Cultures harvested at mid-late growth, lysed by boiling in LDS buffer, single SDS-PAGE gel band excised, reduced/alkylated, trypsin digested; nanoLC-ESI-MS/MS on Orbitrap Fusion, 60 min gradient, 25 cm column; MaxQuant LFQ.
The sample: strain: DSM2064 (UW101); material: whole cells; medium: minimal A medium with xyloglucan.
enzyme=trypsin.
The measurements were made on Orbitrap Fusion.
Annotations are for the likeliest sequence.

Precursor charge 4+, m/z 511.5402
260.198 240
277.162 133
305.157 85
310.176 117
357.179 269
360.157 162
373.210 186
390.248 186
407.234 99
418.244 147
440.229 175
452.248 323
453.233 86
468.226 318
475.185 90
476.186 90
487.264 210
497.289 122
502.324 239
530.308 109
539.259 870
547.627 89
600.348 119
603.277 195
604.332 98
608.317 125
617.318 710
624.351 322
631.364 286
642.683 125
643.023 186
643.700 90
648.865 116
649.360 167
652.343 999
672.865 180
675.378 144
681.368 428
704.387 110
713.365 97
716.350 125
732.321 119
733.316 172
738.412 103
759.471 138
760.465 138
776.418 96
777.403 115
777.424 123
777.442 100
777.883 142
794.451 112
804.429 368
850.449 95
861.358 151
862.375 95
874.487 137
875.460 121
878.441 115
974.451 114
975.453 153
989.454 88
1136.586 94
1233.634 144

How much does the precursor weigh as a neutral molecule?
2042.132 Da, calculated as (m/z − 1.00728) × 4.

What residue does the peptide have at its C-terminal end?
Lysine [K].

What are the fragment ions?
| m/z | ion |
|---|---|
| 260.198 | y2 |
| 357.179 | b3 |
| 360.157 | internal PDF |
| 475.185 | internal PDFD |
| 502.324 | y4 |
| 603.277 | internal PDFDK |
| 608.317 | y10-H2O(2+) |
| 617.318 | y10(2+) |
| 631.364 | y5 |
| 672.865 | y11-NH3(2+) |
| 681.368 | y11(2+) |
| 732.321 | internal PDFDKE |
| 759.471 | y6 |
| 794.451 | y13(2+) |
| 874.487 | y7 |
| 1136.586 | y9 |
| 1233.634 | y10 |

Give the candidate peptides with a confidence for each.
VQEVIIKPDFDKEEILK
Confidence: 99%